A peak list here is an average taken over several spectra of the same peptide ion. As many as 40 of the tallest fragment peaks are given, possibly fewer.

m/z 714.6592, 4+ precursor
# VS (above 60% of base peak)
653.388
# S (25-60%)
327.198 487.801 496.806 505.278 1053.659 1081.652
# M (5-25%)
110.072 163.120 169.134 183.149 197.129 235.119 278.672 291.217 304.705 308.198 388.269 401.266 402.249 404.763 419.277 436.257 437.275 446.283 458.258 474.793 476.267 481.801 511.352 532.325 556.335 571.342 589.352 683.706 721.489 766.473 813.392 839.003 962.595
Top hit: [+144.1021]-RPIPIST[+79.9663]TAPPIQSPLPVIPHQK[+144.1021] (50%) or [+144.1021]-RPIPISTTAPPIQS[+79.9663]PLPVIPHQK[+144.1021] (20%) or [+144.1021]-RPIPISTT[+79.9663]APPIQSPLPVIPHQK[+144.1021] (20%) or [+144.1021]-RPIPIS[+79.9663]TTAPPIQSPLPVIPHQK[+144.1021] (10%)
The doubt is over which residue is modified.
Protein: LIM domain-binding protein 3 (Ldb3, Q9JKS4) | Organism: Mus musculus
Fragment matches (first sequence): [(110.072, "immonium H"), (169.134, "internal-PV-CO"), (197.129, "internal-PV"), (235.119, "internal-PH"), (278.672, "y3++"), (291.217, "y1"), (304.705, "b4++"), (308.198, "internal-PIP"), (327.198, "y4++"), (401.266, "y2-H2O"), (402.249, "y2-NH3"), (404.763, "b6++"), (419.277, "y2"), (436.257, "internal-PPIQ"), (446.283, "b7-H3PO4++"), (476.267, "internal-IPHQ"), (481.801, "y7++"), (496.806, "b8-H3PO4++"), (511.352, "b3"), (532.325, "b9-H3PO4++"), (556.335, "y3"), (589.352, "y15+++"), (653.388, "y4"), (721.489, "b5"), (766.473, "y5"), (839.003, "y14-H2O++"), (962.595, "y7")]

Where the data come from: Species: Mus musculus. Fragmented using HCD.